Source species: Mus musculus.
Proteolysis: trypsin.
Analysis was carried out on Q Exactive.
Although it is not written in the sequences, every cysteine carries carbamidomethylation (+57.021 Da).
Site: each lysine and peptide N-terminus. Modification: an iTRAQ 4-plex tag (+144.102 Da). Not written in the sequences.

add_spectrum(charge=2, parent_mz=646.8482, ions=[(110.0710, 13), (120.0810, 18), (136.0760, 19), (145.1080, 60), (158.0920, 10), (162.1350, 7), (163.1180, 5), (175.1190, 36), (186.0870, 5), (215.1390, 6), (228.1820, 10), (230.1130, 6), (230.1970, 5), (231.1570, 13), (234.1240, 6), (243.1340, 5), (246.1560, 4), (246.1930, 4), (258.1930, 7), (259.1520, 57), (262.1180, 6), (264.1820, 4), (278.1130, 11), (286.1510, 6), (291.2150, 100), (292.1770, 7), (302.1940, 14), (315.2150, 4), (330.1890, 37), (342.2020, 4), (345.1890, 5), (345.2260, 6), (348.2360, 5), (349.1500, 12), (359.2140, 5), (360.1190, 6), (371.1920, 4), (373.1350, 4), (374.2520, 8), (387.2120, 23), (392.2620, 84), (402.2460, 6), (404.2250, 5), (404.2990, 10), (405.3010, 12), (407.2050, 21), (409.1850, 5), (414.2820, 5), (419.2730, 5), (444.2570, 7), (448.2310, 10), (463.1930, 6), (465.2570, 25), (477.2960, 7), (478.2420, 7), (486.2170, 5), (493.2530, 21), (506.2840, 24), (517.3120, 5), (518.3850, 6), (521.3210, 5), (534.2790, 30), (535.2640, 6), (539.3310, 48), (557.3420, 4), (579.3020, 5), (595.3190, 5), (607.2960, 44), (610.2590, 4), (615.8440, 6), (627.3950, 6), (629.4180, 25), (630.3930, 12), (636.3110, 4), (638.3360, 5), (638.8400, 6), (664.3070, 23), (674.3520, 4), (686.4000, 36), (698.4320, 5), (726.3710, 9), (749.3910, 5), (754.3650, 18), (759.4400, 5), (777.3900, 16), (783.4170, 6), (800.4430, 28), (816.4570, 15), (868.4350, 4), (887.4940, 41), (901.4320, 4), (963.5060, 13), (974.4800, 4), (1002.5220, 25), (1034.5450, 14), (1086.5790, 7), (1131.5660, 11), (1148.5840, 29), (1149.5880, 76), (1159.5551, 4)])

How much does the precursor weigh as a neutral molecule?
Neutral mass = 2 × (m/z − 1.00728) = 1291.682 Da.

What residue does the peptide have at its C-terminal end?
Residue: lysine (K).

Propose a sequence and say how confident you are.
NAYNFFTK
Estimated confidence: almost certain
Alternative assignments: n/a

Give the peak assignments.
120.0810 [immonium F] | 136.0760 [immonium Y] | 145.1080 [cleaved tag] | 231.1570 [a1] | 234.1240 [internal NF-CO] | 259.1520 [b1] | 262.1180 [internal NF] | 278.1130 [internal YN] | 291.2150 [y1] | 302.1940 [a2] | 330.1890 [b2] | 349.1500 [internal AYN] | 374.2520 [y2-H2O] | 392.2620 [y2] | 409.1850 [internal NFF] | 465.2570 [a3] | 493.2530 [b3] | 521.3210 [y3-H2O] | 539.3310 [y3] | 579.3020 [a4] | 607.2960 [b4] | 638.3360 [precursor-NH3^2] | 638.8400 [precursor-NH3^2+i] | 686.4000 [y4] | 726.3710 [a5] | 754.3650 [b5] | 783.4170 [y5-NH3] | 800.4430 [y5] | 901.4320 [b6] | 963.5060 [y6] | 1034.5450 [y7]